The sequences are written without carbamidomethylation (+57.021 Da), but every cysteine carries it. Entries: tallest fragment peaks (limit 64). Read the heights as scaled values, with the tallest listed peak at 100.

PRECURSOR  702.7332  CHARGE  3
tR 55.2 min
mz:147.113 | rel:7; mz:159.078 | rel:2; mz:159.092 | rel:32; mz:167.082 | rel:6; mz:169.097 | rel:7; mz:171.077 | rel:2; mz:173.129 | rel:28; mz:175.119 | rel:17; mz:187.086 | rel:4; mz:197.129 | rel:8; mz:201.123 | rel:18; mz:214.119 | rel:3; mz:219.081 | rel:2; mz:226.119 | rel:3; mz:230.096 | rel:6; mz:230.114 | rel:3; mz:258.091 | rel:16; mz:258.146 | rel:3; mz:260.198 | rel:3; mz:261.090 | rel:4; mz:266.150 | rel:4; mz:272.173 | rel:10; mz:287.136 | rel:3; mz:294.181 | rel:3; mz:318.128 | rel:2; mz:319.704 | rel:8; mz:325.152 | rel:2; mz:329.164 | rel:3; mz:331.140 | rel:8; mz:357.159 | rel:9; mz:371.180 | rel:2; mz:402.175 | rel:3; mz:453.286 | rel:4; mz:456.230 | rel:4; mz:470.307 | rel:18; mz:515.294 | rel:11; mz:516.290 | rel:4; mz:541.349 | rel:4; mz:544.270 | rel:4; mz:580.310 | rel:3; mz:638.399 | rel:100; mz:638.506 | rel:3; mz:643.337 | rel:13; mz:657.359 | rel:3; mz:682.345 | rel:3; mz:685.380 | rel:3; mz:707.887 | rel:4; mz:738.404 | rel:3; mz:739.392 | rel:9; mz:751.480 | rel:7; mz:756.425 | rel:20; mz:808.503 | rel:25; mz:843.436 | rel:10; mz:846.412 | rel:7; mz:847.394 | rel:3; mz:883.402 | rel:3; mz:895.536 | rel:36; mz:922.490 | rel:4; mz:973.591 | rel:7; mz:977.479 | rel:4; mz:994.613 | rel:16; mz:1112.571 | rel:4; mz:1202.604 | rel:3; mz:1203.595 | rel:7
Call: VTGQSAVLPCVVSGLPAPVVR
Conf.: secure
Runners-up: n/a
Elemental formula: C93H160N26O27S
Monoisotopic mass: 2105.1667 Da
Backbone bonds with an ion: 13 of 20
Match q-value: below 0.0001
From protein: Neogenin (Neo1, P97798)
Position in protein: 272-292
Precursor neutral mass: 2105.178 Da
Residues the ladder does not order: V1-T2, Q4-A6, P9-V11, P18-V20
Explained peaks: 638.399 y6, 895.536 y9, 173.129 a2, 808.503 y8, 756.425 b8, 470.307 y4, 201.123 b2, 175.119 y1, 994.613 y10, 258.091 internal PC, 643.337 b7, 357.159 internal PCV, 739.392 b8-NH3, 197.129 internal PV, 319.704 y6 2+, 169.097 internal PA, 751.480 y7, 230.096 internal PC-CO, 544.270 b6, 456.230 internal PCVV, 1112.571 b11, 266.150 internal PAP, 541.349 y5, 453.286 y4-NH3, 258.146 b3, 738.404 b8-H2O, 287.136 internal TGQ

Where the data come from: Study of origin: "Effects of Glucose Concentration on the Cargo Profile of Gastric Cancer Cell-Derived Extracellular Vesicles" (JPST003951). This sample is of Mus musculus origin. Sample conditions: strain: GAN-KP gastric cancer cells; material: extracellular vesicles from conditioned medium. Peptides were produced with trypsin as the protease. The mass spectrometer was Q Exactive.